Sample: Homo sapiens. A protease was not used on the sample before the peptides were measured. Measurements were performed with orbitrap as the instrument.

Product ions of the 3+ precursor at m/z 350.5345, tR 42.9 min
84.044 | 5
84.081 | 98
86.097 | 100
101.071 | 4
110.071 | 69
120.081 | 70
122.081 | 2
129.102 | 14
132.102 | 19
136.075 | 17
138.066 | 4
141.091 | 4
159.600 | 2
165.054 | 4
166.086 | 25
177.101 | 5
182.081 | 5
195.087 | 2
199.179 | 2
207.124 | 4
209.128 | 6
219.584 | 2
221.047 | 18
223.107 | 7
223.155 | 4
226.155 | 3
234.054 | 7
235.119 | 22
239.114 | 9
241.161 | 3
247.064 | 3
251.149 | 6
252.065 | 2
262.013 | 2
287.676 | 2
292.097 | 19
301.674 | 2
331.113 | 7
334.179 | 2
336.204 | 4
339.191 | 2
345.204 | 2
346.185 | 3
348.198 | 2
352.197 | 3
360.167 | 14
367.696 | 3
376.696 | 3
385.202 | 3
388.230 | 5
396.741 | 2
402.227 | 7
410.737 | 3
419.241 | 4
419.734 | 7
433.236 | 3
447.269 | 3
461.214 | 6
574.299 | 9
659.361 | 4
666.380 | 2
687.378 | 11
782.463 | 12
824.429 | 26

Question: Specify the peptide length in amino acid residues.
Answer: The peptide has 9 residues.

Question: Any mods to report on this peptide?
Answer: No modifications to list.

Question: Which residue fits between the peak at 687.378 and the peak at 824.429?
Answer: For a gap of 137.051, the match is histidine (H), with residue mass 137.059.

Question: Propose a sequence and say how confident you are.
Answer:
  KPHLITHGF 0.99

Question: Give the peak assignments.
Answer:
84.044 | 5 none
84.081 | 98 immonium K-NH3
86.097 | 100 immonium L/I
101.071 | 4 none
110.071 | 69 immonium H
120.081 | 70 immonium F
122.081 | 2 none
129.102 | 14 none
132.102 | 19 none
136.075 | 17 none
138.066 | 4 none
141.091 | 4 none
159.600 | 2 none
165.054 | 4 none
166.086 | 25 y1
177.101 | 5 none
182.081 | 5 none
195.087 | 2 internal HG
199.179 | 2 none
207.124 | 4 internal PH-CO
209.128 | 6 b2-NH3
219.584 | 2 none
221.047 | 18 none
223.107 | 7 y2
223.155 | 4 internal HL-CO
226.155 | 3 b2
234.054 | 7 none
235.119 | 22 internal PH
239.114 | 9 internal TH
241.161 | 3 none
247.064 | 3 none
251.149 | 6 internal HL
252.065 | 2 none
262.013 | 2 none
287.676 | 2 none
292.097 | 19 none
301.674 | 2 none
331.113 | 7 none
334.179 | 2 none
336.204 | 4 none
339.191 | 2 none
345.204 | 2 b3-H2O
346.185 | 3 b3-NH3
348.198 | 2 none
352.197 | 3 internal ITH
360.167 | 14 y3
367.696 | 3 none
376.696 | 3 none
385.202 | 3 none
388.230 | 5 none
396.741 | 2 none
402.227 | 7 none
410.737 | 3 none
419.241 | 4 none
419.734 | 7 none
433.236 | 3 none
447.269 | 3 none
461.214 | 6 y4
574.299 | 9 y5
659.361 | 4 none
666.380 | 2 none
687.378 | 11 y6
782.463 | 12 none
824.429 | 26 y7

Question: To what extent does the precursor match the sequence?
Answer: Expected m/z 350.5345; deviation -0.1 ppm.

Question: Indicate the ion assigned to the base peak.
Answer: The peak at m/z 86.097 belongs to immonium L/I, i.e. the immonium ion of leucine or isoleucine.

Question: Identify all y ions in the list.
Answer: y1, y2, y3, y4, y5, y6 and y7.

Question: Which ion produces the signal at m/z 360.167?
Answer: m/z 360.167 corresponds to y3, i.e. the last 3 residues (HGF), charge 1+.